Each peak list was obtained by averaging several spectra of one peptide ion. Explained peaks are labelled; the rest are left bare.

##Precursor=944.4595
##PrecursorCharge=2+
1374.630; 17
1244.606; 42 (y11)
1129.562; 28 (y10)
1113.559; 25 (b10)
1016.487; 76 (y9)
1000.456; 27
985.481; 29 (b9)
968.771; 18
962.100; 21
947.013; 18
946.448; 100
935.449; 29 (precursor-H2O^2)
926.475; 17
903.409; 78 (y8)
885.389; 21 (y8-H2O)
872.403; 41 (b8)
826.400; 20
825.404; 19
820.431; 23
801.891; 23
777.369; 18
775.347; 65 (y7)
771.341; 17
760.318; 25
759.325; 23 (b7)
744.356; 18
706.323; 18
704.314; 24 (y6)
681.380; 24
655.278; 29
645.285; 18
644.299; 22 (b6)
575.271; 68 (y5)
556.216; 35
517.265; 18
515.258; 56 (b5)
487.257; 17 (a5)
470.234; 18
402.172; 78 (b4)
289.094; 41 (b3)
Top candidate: GC[Carbamidomethyl]ALLEDLLQAEADDVR
Est. probability: 99%
Elemental formula: C78H130N22O30S
Calculated mass: 1886.9044 Da
Matched intensity: 59%
Cleavages seen: 10 of 16

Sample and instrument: Derived from Zea mays. The spectra were recorded with CID fragmentation.